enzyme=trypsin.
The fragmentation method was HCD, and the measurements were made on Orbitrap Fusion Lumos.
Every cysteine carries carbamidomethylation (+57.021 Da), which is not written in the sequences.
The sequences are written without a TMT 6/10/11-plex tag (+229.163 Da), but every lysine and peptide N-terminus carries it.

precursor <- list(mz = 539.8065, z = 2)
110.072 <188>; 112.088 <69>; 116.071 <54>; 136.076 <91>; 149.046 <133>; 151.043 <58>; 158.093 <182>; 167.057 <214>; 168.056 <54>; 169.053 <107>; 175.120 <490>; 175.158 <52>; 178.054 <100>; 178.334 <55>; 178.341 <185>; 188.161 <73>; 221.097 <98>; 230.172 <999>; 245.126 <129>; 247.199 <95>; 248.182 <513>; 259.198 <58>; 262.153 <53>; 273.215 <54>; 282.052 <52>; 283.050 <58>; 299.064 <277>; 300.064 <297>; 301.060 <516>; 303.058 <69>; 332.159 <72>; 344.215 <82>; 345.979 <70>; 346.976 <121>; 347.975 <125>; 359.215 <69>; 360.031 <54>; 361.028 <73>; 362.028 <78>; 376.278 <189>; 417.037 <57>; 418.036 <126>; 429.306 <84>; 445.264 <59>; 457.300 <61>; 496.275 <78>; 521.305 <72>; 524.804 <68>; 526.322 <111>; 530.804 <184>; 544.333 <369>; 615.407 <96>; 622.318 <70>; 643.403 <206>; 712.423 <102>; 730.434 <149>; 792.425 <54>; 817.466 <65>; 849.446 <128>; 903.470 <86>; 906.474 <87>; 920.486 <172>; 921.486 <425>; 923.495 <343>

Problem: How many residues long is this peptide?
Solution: 9 amino acid residues.

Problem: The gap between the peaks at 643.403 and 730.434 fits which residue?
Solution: The distance between the peaks is 87.031, which fits the residue mass of serine (S), 87.032.

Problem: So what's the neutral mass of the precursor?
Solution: 1077.598 Da, where the mass equals 2 times (m/z − 1.00728).

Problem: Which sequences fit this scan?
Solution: GGLSVSSSR
Estimated confidence: very strong

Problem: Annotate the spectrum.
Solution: 230.172 -> intact tag, 175.120 -> y1, 544.333 -> b4, 643.403 -> b5, 530.804 -> prec-H2O++, 158.093 -> y1-NH3, 730.434 -> b6, 245.126 -> y2-NH3, 526.322 -> b4-H2O, 712.423 -> b6-H2O, 615.407 -> a5, 429.306 -> a3, 344.215 -> b2, 332.159 -> y3-NH3, 622.318 -> y6, 112.088 -> R-NH3 immonium, 817.466 -> b7, 457.300 -> b3, 259.198 -> a1, 792.425 -> y8, 262.153 -> y2

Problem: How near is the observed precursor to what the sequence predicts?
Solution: Theoretical m/z = 539.8063, thus error = +0.3 ppm.

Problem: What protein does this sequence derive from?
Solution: Keratin, type I cytoskeletal 14 (KRT14, P02533, Homo sapiens), residues 48 to 56.

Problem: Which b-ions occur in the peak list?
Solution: b2, b3, b4, b5, b6 and b7.

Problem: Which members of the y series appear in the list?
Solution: y1, y2, y6 and y8.